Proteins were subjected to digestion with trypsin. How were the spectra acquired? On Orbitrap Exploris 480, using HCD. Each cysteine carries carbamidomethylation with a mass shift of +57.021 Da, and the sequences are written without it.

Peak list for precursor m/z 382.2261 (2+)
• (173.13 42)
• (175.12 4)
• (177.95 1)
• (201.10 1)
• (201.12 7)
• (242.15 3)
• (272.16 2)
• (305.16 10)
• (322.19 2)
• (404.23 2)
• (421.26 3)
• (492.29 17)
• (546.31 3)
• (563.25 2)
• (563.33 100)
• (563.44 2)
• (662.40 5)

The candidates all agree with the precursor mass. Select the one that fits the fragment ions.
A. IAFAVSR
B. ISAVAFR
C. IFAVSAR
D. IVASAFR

Candidate B.

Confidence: high, 90%
Ions assigned: a2 173.13, y1 175.12, b2 201.12, AVA internal 242.15, b3 272.16, y2-17 305.16, y2 322.19, y4 492.29, y5-17 546.31, y5 563.33